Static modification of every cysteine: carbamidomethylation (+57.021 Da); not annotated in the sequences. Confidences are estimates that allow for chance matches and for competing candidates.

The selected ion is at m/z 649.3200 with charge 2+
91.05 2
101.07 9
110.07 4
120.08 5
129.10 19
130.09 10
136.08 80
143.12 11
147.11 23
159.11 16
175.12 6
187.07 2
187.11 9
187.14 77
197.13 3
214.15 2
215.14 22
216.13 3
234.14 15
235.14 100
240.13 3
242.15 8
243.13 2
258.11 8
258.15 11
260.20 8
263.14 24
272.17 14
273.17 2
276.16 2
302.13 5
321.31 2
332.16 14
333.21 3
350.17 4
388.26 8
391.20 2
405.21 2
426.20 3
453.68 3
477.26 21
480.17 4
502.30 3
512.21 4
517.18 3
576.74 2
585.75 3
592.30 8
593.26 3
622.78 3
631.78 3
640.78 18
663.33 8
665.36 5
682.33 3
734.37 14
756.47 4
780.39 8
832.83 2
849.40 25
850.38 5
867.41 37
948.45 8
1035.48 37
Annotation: y1-H2O 129.10; y1-NH3 130.09; imm Y 136.08; y1 147.11; int. VS-CO 159.11; int. DA 187.07; int. VS 187.11; y2-H2O 216.13; y2 234.14; a2 235.14; int. DAA 258.11; b2 263.14; int. SVD 302.13; b3-H2O 332.16; y3 333.21; b3 350.17; y5 477.26; y6 592.30; y7 663.33; y8 734.37; y9 849.40; y10 948.45; y11 1035.48
Assignment: YVSVDAADGSVSK
Reliability: high
PTMs: none | Elemental formula: C55H88N14O22 | Theoretical neutral mass: 1296.6198 Da | Mass error: +4.4 ppm | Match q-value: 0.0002 | Source protein: Protein interacting with Hsp90 1 (PIH1, P38768) | Location: 19-31

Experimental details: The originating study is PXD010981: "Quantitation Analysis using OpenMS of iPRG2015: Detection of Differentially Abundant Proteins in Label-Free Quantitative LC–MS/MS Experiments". Sampled organism(s): Saccharomyces cerevisiae. Sample details: strain: S288c (ATCC 204508); material: tryptic digest of whole cells with spiked-in protein digests; spike-in mixture: sample 1. For digestion, trypsin was used. For these measurements the instrument was Q Exactive and fragmentation was done by HCD.